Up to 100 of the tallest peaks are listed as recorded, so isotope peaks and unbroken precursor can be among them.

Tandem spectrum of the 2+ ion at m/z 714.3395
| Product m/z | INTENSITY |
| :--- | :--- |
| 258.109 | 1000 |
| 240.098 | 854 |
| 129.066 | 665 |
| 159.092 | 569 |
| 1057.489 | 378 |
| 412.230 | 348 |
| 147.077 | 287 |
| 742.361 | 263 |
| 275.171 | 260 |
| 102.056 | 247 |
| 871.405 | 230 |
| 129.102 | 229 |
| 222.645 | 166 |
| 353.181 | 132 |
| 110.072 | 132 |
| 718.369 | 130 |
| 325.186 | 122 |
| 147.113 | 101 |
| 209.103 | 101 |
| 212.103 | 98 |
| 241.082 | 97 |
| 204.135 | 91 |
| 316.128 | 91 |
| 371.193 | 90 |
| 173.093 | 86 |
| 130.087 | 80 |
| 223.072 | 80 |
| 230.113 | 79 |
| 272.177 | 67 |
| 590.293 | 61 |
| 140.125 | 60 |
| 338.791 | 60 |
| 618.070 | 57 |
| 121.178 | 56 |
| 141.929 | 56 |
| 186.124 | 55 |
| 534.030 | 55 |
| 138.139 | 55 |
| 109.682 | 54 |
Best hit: EQIWEMQAHAGK
Assignment confidence: high
Matched intensity: 80%
Cleavages seen: 8 of 11
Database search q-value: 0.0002
Protein: Uncharacterized protein (SMACR_05559, A0A8S8ZTV1)
Protein positions: 159-170
Protein's organism: Sordaria macrospora
Peak identities: 258.109 = b2; 240.098 = b2-H2O; 129.066 = internal AG; 159.092 = imm(W); 1057.489 = y9; 412.230 = y4; 742.361 = y7; 275.171 = y3; 102.056 = a1; 871.405 = y8; 129.102 = y1-H2O; 353.181 = b3-H2O; 110.072 = imm(H); 147.113 = y1; 209.103 = internal AH; 241.082 = b2-NH3; 204.135 = y2; 316.128 = internal WE; 371.193 = b3; 130.087 = y1-NH3; 230.113 = a2; 186.124 = y2-H2O

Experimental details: In terms of species, the sample is from Sordaria macrospora. Experimental condition: material: mycelium, biotin affinity-enriched proteins; medium: Biomalt maize medium. Protease used: trypsin. The measurements were made on Q Exactive HF. Where isotope peaks gave a fragment's charge, it was converted to its singly charged m/z.